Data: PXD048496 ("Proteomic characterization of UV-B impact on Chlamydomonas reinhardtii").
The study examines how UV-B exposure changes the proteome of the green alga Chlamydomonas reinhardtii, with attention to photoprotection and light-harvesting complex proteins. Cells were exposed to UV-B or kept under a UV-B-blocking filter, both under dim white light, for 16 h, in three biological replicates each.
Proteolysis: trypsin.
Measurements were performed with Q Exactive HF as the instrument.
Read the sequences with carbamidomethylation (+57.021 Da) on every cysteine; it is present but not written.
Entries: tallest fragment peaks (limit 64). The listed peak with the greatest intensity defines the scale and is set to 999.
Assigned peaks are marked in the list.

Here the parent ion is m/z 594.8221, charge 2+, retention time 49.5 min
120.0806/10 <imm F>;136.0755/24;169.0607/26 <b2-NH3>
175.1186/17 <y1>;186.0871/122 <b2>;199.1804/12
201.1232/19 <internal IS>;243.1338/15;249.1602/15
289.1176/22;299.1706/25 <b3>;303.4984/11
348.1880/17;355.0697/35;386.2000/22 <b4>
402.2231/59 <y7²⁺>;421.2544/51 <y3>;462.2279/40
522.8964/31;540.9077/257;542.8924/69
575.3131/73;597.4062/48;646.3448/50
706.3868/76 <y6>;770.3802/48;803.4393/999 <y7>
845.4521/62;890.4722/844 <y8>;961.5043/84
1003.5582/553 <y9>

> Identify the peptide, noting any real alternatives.
* GQISPLGDFVR (prob. 0.99)